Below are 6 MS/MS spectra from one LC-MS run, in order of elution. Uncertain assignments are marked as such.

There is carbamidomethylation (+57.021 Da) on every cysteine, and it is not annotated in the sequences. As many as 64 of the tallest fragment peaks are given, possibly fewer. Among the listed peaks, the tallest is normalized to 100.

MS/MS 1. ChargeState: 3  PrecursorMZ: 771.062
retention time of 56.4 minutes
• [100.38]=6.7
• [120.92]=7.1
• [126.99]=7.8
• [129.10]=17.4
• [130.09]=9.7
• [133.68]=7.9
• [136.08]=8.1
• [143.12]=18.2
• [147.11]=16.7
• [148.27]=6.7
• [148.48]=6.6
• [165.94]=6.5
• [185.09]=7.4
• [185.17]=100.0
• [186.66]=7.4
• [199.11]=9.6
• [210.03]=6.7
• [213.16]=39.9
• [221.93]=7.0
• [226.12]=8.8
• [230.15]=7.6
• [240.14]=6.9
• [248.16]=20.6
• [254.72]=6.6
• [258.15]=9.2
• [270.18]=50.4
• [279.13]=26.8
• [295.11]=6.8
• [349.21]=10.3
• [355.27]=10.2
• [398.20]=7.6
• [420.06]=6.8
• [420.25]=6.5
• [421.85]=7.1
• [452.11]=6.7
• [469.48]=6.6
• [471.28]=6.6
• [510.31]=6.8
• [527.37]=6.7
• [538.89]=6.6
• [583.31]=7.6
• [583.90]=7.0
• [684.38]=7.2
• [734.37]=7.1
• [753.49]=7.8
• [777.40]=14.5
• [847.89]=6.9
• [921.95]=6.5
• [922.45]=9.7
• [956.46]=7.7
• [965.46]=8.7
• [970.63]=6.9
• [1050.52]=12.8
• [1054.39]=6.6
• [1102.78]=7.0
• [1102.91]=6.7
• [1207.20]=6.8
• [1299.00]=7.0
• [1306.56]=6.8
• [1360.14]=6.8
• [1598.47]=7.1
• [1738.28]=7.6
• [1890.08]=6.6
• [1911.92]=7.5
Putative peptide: IVGLSSMAGIAGNRGQTN(deam)YATTK - possible; else IVGLSSMAGIAGN(deam)RGQTNYATTK - possible; else IVGLSSMAGIAGNRGQ(deam)TNYATTK - unlikely
Annotated peaks, taking the likeliest candidate:
• [100.38]=6.7 = unknown
• [120.92]=7.1 = unknown
• [126.99]=7.8 = unknown
• [129.10]=17.4 = y1-H2O
• [130.09]=9.7 = y1-NH3
• [133.68]=7.9 = unknown
• [136.08]=8.1 = imm Y
• [143.12]=18.2 = unknown
• [147.11]=16.7 = y1
• [148.27]=6.7 = unknown
• [148.48]=6.6 = unknown
• [165.94]=6.5 = unknown
• [185.09]=7.4 = unknown
• [185.17]=100.0 = a2
• [186.66]=7.4 = unknown
• [199.11]=9.6 = unknown
• [210.03]=6.7 = unknown
• [213.16]=39.9 = b2
• [221.93]=7.0 = unknown
• [226.12]=8.8 = unknown
• [230.15]=7.6 = y2-H2O
• [240.14]=6.9 = internal-GLS-H2O
• [248.16]=20.6 = y2
• [254.72]=6.6 = unknown
• [258.15]=9.2 = internal-GLS
• [270.18]=50.4 = b3
• [279.13]=26.8 = unknown
• [295.11]=6.8 = unknown
• [349.21]=10.3 = y3
• [355.27]=10.2 = unknown
• [398.20]=7.6 = unknown
• [420.06]=6.8 = unknown
• [420.25]=6.5 = y4
• [421.85]=7.1 = unknown
• [452.11]=6.7 = unknown
• [469.48]=6.6 = unknown
• [471.28]=6.6 = unknown
• [510.31]=6.8 = unknown
• [527.37]=6.7 = unknown
• [538.89]=6.6 = unknown
• [583.31]=7.6 = y5
• [583.90]=7.0 = unknown
• [684.38]=7.2 = unknown
• [734.37]=7.1 = unknown
• [753.49]=7.8 = unknown
• [777.40]=14.5 = unknown
• [847.89]=6.9 = unknown
• [921.95]=6.5 = unknown
• [922.45]=9.7 = unknown
• [956.46]=7.7 = y19-NH3²⁺
• [965.46]=8.7 = unknown
• [970.63]=6.9 = unknown
• [1050.52]=12.8 = unknown
• [1054.39]=6.6 = unknown
• [1102.78]=7.0 = unknown
• [1102.91]=6.7 = unknown
• [1207.20]=6.8 = unknown
• [1299.00]=7.0 = unknown
• [1306.56]=6.8 = unknown
• [1360.14]=6.8 = unknown
• [1598.47]=7.1 = unknown
• [1738.28]=7.6 = unknown
• [1890.08]=6.6 = unknown
• [1911.92]=7.5 = unknown

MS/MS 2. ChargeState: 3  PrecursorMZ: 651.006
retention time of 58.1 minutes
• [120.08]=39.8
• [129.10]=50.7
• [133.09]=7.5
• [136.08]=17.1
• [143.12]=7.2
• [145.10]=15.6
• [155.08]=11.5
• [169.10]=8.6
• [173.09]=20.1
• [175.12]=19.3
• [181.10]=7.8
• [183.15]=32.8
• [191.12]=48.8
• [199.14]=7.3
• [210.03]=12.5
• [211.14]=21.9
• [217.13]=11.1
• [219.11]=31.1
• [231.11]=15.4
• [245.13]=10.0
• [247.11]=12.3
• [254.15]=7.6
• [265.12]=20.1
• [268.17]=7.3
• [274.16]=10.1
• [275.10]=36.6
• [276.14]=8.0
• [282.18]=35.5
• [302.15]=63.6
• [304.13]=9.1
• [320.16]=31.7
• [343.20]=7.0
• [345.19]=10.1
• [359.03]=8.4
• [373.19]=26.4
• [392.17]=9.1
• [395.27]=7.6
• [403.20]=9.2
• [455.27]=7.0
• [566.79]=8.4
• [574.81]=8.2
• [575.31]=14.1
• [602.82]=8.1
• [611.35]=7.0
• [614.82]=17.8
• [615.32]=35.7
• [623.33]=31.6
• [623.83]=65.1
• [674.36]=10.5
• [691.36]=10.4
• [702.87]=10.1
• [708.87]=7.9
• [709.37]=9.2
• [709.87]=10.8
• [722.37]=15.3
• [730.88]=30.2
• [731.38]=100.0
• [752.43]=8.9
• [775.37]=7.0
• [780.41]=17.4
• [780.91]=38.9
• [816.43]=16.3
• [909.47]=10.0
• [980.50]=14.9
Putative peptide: AFTAVGGTPPFITAARGCR with an M+1 precursor - probable
PTMs: only the fixed ones; Bonds covered: 8 of 18
Annotated peaks:
• [120.08]=39.8 = imm F
• [129.10]=50.7 = unknown
• [133.09]=7.5 = unknown
• [136.08]=17.1 = unknown
• [143.12]=7.2 = unknown
• [145.10]=15.6 = unknown
• [155.08]=11.5 = unknown
• [169.10]=8.6 = unknown
• [173.09]=20.1 = unknown
• [175.12]=19.3 = y1
• [181.10]=7.8 = unknown
• [183.15]=32.8 = unknown
• [191.12]=48.8 = a2
• [199.14]=7.3 = unknown
• [210.03]=12.5 = unknown
• [211.14]=21.9 = unknown
• [217.13]=11.1 = unknown
• [219.11]=31.1 = b2
• [231.11]=15.4 = unknown
• [245.13]=10.0 = unknown
• [247.11]=12.3 = unknown
• [254.15]=7.6 = unknown
• [265.12]=20.1 = unknown
• [268.17]=7.3 = unknown
• [274.16]=10.1 = unknown
• [275.10]=36.6 = unknown
• [276.14]=8.0 = unknown
• [282.18]=35.5 = unknown
• [302.15]=63.6 = b3-H2O
• [304.13]=9.1 = unknown
• [320.16]=31.7 = b3
• [343.20]=7.0 = unknown
• [345.19]=10.1 = unknown
• [359.03]=8.4 = unknown
• [373.19]=26.4 = b4-H2O
• [392.17]=9.1 = y3
• [395.27]=7.6 = unknown
• [403.20]=9.2 = unknown
• [455.27]=7.0 = internal-PPFI
• [566.79]=8.4 = unknown
• [574.81]=8.2 = y10²⁺
• [575.31]=14.1 = y10²⁺+i
• [602.82]=8.1 = unknown
• [611.35]=7.0 = unknown
• [614.82]=17.8 = y11-NH3²⁺
• [615.32]=35.7 = y11-NH3²⁺+i
• [623.33]=31.6 = y11²⁺
• [623.83]=65.1 = y11²⁺+i
• [674.36]=10.5 = unknown
• [691.36]=10.4 = unknown
• [702.87]=10.1 = unknown
• [708.87]=7.9 = unknown
• [709.37]=9.2 = unknown
• [709.87]=10.8 = unknown
• [722.37]=15.3 = unknown
• [730.88]=30.2 = y14²⁺
• [731.38]=100.0 = y14²⁺+i
• [752.43]=8.9 = unknown
• [775.37]=7.0 = unknown
• [780.41]=17.4 = y15²⁺
• [780.91]=38.9 = y15²⁺+i
• [816.43]=16.3 = unknown
• [909.47]=10.0 = unknown
• [980.50]=14.9 = unknown

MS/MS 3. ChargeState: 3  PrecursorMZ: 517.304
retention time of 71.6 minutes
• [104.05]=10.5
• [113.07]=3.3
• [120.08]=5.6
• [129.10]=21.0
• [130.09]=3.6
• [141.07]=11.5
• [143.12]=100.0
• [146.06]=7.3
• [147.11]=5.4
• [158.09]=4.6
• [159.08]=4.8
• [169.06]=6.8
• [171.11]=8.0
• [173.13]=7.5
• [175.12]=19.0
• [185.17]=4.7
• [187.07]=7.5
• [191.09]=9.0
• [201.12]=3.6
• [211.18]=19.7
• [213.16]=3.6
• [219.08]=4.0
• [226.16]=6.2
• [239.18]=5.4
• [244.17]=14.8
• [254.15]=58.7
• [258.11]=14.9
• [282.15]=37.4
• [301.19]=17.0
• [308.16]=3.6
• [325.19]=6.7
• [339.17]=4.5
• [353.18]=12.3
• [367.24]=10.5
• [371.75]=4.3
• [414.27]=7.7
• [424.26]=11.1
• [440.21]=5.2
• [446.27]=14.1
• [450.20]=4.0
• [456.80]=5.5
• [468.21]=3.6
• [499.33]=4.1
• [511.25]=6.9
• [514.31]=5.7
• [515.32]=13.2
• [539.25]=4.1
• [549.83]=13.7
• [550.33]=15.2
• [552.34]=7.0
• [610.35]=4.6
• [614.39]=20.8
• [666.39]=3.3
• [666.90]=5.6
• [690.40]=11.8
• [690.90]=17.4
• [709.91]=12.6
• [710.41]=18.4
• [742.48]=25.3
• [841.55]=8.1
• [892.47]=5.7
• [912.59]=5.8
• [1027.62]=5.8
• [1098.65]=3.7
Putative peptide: GLN(-nh3)ALADAVKVTLGPK - likely
Annotated peaks:
• [104.05]=10.5 = unknown
• [113.07]=3.3 = unknown
• [120.08]=5.6 = unknown
• [129.10]=21.0 = y1-H2O
• [130.09]=3.6 = y1-NH3
• [141.07]=11.5 = unknown
• [143.12]=100.0 = a2
• [146.06]=7.3 = unknown
• [147.11]=5.4 = y1
• [158.09]=4.6 = unknown
• [159.08]=4.8 = unknown
• [169.06]=6.8 = unknown
• [171.11]=8.0 = b2
• [173.13]=7.5 = unknown
• [175.12]=19.0 = unknown
• [185.17]=4.7 = unknown
• [187.07]=7.5 = unknown
• [191.09]=9.0 = unknown
• [201.12]=3.6 = unknown
• [211.18]=19.7 = unknown
• [213.16]=3.6 = unknown
• [219.08]=4.0 = unknown
• [226.16]=6.2 = y2-H2O
• [239.18]=5.4 = unknown
• [244.17]=14.8 = y2
• [254.15]=58.7 = unknown
• [258.11]=14.9 = internal-ADA
• [282.15]=37.4 = internal-LN(-nh3)A
• [301.19]=17.0 = y3
• [308.16]=3.6 = unknown
• [325.19]=6.7 = unknown
• [339.17]=4.5 = b4
• [353.18]=12.3 = internal-N(-nh3)ALA
• [367.24]=10.5 = unknown
• [371.75]=4.3 = y7²⁺
• [414.27]=7.7 = y4
• [424.26]=11.1 = unknown
• [440.21]=5.2 = unknown
• [446.27]=14.1 = unknown
• [450.20]=4.0 = unknown
• [456.80]=5.5 = y9²⁺
• [468.21]=3.6 = unknown
• [499.33]=4.1 = unknown
• [511.25]=6.9 = unknown
• [514.31]=5.7 = y10²⁺
• [515.32]=13.2 = y5
• [539.25]=4.1 = unknown
• [549.83]=13.7 = y11²⁺
• [550.33]=15.2 = y11²⁺+i
• [552.34]=7.0 = unknown
• [610.35]=4.6 = unknown
• [614.39]=20.8 = y6
• [666.39]=3.3 = unknown
• [666.90]=5.6 = unknown
• [690.40]=11.8 = y14²⁺
• [690.90]=17.4 = y14²⁺+i
• [709.91]=12.6 = unknown
• [710.41]=18.4 = unknown
• [742.48]=25.3 = y7
• [841.55]=8.1 = y8
• [892.47]=5.7 = unknown
• [912.59]=5.8 = y9
• [1027.62]=5.8 = y10
• [1098.65]=3.7 = y11

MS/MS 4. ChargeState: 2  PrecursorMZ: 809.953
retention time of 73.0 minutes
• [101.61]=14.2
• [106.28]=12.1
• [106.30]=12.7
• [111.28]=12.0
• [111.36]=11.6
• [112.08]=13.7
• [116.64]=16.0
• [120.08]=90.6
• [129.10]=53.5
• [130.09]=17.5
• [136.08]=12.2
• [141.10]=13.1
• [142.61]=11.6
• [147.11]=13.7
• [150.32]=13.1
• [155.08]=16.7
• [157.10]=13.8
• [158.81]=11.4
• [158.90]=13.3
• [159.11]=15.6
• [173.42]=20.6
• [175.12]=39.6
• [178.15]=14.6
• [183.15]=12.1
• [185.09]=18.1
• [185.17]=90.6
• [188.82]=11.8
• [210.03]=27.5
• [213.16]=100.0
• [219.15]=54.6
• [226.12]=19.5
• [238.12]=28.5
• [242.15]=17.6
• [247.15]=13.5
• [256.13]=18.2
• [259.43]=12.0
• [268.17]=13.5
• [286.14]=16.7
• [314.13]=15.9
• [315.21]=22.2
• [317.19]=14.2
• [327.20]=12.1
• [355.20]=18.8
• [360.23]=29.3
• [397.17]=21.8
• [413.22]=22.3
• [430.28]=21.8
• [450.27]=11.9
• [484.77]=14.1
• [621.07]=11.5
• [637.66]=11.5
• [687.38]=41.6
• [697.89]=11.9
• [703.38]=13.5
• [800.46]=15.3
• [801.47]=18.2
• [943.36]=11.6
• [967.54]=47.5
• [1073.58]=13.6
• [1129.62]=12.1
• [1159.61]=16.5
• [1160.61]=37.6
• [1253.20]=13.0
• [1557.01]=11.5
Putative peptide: IVFVSGSQLGAELAAR with an M+1 precursor - confident
PTMs: none; Bonds covered: 8 of 15
Annotated peaks:
• [101.61]=14.2 = unknown
• [106.28]=12.1 = unknown
• [106.30]=12.7 = unknown
• [111.28]=12.0 = unknown
• [111.36]=11.6 = unknown
• [112.08]=13.7 = unknown
• [116.64]=16.0 = unknown
• [120.08]=90.6 = imm F
• [129.10]=53.5 = unknown
• [130.09]=17.5 = unknown
• [136.08]=12.2 = unknown
• [141.10]=13.1 = unknown
• [142.61]=11.6 = unknown
• [147.11]=13.7 = unknown
• [150.32]=13.1 = unknown
• [155.08]=16.7 = unknown
• [157.10]=13.8 = unknown
• [158.81]=11.4 = unknown
• [158.90]=13.3 = unknown
• [159.11]=15.6 = unknown
• [173.42]=20.6 = unknown
• [175.12]=39.6 = y1
• [178.15]=14.6 = unknown
• [183.15]=12.1 = unknown
• [185.09]=18.1 = unknown
• [185.17]=90.6 = a2
• [188.82]=11.8 = unknown
• [210.03]=27.5 = unknown
• [213.16]=100.0 = b2
• [219.15]=54.6 = unknown
• [226.12]=19.5 = unknown
• [238.12]=28.5 = unknown
• [242.15]=17.6 = internal-LGA
• [247.15]=13.5 = unknown
• [256.13]=18.2 = unknown
• [259.43]=12.0 = unknown
• [268.17]=13.5 = unknown
• [286.14]=16.7 = unknown
• [314.13]=15.9 = unknown
• [315.21]=22.2 = unknown
• [317.19]=14.2 = y3
• [327.20]=12.1 = unknown
• [355.20]=18.8 = unknown
• [360.23]=29.3 = b3
• [397.17]=21.8 = unknown
• [413.22]=22.3 = unknown
• [430.28]=21.8 = y4
• [450.27]=11.9 = unknown
• [484.77]=14.1 = unknown
• [621.07]=11.5 = unknown
• [637.66]=11.5 = unknown
• [687.38]=41.6 = y7
• [697.89]=11.9 = unknown
• [703.38]=13.5 = y14²⁺
• [800.46]=15.3 = y8
• [801.47]=18.2 = y8+i
• [943.36]=11.6 = unknown
• [967.54]=47.5 = unknown
• [1073.58]=13.6 = unknown
• [1129.62]=12.1 = unknown
• [1159.61]=16.5 = y12
• [1160.61]=37.6 = y12+i
• [1253.20]=13.0 = unknown
• [1557.01]=11.5 = unknown

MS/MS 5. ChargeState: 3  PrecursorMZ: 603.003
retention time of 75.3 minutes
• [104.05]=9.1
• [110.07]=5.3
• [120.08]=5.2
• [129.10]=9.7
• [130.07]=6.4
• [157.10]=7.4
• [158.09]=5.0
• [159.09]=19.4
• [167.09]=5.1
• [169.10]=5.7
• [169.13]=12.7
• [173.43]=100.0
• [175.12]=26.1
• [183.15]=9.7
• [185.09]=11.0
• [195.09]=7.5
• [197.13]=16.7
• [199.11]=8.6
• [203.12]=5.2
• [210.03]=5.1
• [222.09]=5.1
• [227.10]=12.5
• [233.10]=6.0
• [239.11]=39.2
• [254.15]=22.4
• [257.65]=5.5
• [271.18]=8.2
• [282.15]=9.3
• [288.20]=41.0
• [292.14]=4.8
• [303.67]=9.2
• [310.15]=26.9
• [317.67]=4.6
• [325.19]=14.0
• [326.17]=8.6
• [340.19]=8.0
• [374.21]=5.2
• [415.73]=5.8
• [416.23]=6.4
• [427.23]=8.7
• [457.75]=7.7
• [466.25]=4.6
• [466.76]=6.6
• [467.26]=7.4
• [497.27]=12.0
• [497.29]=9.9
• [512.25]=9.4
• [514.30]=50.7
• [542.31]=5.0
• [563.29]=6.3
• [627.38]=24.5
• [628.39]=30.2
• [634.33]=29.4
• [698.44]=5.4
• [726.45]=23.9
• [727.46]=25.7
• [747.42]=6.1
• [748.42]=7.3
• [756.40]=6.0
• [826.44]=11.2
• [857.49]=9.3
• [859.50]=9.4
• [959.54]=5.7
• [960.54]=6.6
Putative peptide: THAPVGALTTMVLPELR with an M+1 precursor - confident
PTMs: none; Bonds covered: 11 of 16
Annotated peaks:
• [104.05]=9.1 = imm M
• [110.07]=5.3 = imm H
• [120.08]=5.2 = unknown
• [129.10]=9.7 = internal-VG-CO
• [130.07]=6.4 = unknown
• [157.10]=7.4 = internal-VG
• [158.09]=5.0 = y1-NH3
• [159.09]=19.4 = unknown
• [167.09]=5.1 = unknown
• [169.10]=5.7 = internal-AP
• [169.13]=12.7 = internal-PV-CO
• [173.43]=100.0 = unknown
• [175.12]=26.1 = y1
• [183.15]=9.7 = unknown
• [185.09]=11.0 = unknown
• [195.09]=7.5 = unknown
• [197.13]=16.7 = internal-PV
• [199.11]=8.6 = internal-PE-CO
• [203.12]=5.2 = unknown
• [210.03]=5.1 = unknown
• [222.09]=5.1 = unknown
• [227.10]=12.5 = internal-PE
• [233.10]=6.0 = internal-TM
• [239.11]=39.2 = b2
• [254.15]=22.4 = internal-PVG
• [257.65]=5.5 = y4²⁺
• [271.18]=8.2 = y2-NH3
• [282.15]=9.3 = unknown
• [288.20]=41.0 = y2
• [292.14]=4.8 = b3-H2O
• [303.67]=9.2 = unknown
• [310.15]=26.9 = b3
• [317.67]=4.6 = b7²⁺
• [325.19]=14.0 = internal-APVG
• [326.17]=8.6 = unknown
• [340.19]=8.0 = internal-LPE
• [374.21]=5.2 = b8²⁺
• [415.73]=5.8 = b9-H2O²⁺
• [416.23]=6.4 = b9-H2O²⁺+i
• [427.23]=8.7 = unknown
• [457.75]=7.7 = unknown
• [466.25]=4.6 = b10-H2O²⁺
• [466.76]=6.6 = b10-H2O²⁺+i
• [467.26]=7.4 = b10-H2O²⁺+2i
• [497.27]=12.0 = y4-NH3
• [497.29]=9.9 = unknown
• [512.25]=9.4 = unknown
• [514.30]=50.7 = y4
• [542.31]=5.0 = unknown
• [563.29]=6.3 = b6
• [627.38]=24.5 = y5
• [628.39]=30.2 = y5+i
• [634.33]=29.4 = b7
• [698.44]=5.4 = unknown
• [726.45]=23.9 = y6
• [727.46]=25.7 = y6+i
• [747.42]=6.1 = b8
• [748.42]=7.3 = b8+i
• [756.40]=6.0 = unknown
• [826.44]=11.2 = unknown
• [857.49]=9.3 = y7
• [859.50]=9.4 = unknown
• [959.54]=5.7 = unknown
• [960.54]=6.6 = unknown

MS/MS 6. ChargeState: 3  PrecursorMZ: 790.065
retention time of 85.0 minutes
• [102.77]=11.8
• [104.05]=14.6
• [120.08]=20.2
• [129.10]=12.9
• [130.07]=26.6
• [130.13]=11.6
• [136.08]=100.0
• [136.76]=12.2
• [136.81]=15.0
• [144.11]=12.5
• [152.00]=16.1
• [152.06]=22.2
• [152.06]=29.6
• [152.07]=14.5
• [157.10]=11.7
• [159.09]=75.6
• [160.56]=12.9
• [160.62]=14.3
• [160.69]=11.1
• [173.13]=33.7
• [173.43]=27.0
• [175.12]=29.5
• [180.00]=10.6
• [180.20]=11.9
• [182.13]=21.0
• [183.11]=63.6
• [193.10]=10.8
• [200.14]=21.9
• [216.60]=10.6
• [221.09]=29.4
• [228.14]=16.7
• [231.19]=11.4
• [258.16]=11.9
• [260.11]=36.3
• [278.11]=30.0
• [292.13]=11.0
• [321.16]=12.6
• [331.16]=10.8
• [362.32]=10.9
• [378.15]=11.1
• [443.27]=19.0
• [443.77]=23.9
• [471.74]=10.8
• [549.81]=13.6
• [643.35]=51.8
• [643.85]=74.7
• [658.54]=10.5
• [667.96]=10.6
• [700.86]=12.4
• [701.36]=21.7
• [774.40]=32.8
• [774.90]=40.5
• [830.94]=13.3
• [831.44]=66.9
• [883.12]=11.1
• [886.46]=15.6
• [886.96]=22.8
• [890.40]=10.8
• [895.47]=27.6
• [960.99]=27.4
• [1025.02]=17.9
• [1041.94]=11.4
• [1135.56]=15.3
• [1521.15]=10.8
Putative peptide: VGYGAMQLFDTSPDEAAAVLRR with an M+1 precursor - likely; else VGYGAMQ(deam)LFDTSPDEAAAVLRR - unlikely
Annotated peaks, taking the likeliest candidate:
• [102.77]=11.8 = unknown
• [104.05]=14.6 = imm M
• [120.08]=20.2 = imm F
• [129.10]=12.9 = a2
• [130.07]=26.6 = unknown
• [130.13]=11.6 = unknown
• [136.08]=100.0 = imm Y
• [136.76]=12.2 = unknown
• [136.81]=15.0 = unknown
• [144.11]=12.5 = unknown
• [152.00]=16.1 = unknown
• [152.06]=22.2 = unknown
• [152.06]=29.6 = unknown
• [152.07]=14.5 = unknown
• [157.10]=11.7 = b2
• [159.09]=75.6 = unknown
• [160.56]=12.9 = unknown
• [160.62]=14.3 = unknown
• [160.69]=11.1 = unknown
• [173.13]=33.7 = unknown
• [173.43]=27.0 = unknown
• [175.12]=29.5 = y1
• [180.00]=10.6 = unknown
• [180.20]=11.9 = unknown
• [182.13]=21.0 = unknown
• [183.11]=63.6 = unknown
• [193.10]=10.8 = unknown
• [200.14]=21.9 = unknown
• [216.60]=10.6 = unknown
• [221.09]=29.4 = unknown
• [228.14]=16.7 = unknown
• [231.19]=11.4 = unknown
• [258.16]=11.9 = unknown
• [260.11]=36.3 = internal-GAM
• [278.11]=30.0 = internal-GYG
• [292.13]=11.0 = internal-YGA
• [321.16]=12.6 = unknown
• [331.16]=10.8 = unknown
• [362.32]=10.9 = unknown
• [378.15]=11.1 = unknown
• [443.27]=19.0 = y8²⁺
• [443.77]=23.9 = y8²⁺+i
• [471.74]=10.8 = unknown
• [549.81]=13.6 = unknown
• [643.35]=51.8 = y12²⁺
• [643.85]=74.7 = y12²⁺+i
• [658.54]=10.5 = unknown
• [667.96]=10.6 = unknown
• [700.86]=12.4 = y13²⁺
• [701.36]=21.7 = y13²⁺+i
• [774.40]=32.8 = y14²⁺
• [774.90]=40.5 = y14²⁺+i
• [830.94]=13.3 = y15²⁺
• [831.44]=66.9 = y15²⁺+i
• [883.12]=11.1 = unknown
• [886.46]=15.6 = y16-NH3²⁺
• [886.96]=22.8 = y16-NH3²⁺+i
• [890.40]=10.8 = unknown
• [895.47]=27.6 = unknown
• [960.99]=27.4 = unknown
• [1025.02]=17.9 = unknown
• [1041.94]=11.4 = unknown
• [1135.56]=15.3 = unknown
• [1521.15]=10.8 = unknown

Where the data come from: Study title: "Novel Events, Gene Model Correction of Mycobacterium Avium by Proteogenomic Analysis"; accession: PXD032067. Organism: Mycobacterium avium 104. The sample was digested using trypsin. For these measurements the instrument was Orbitrap Fusion.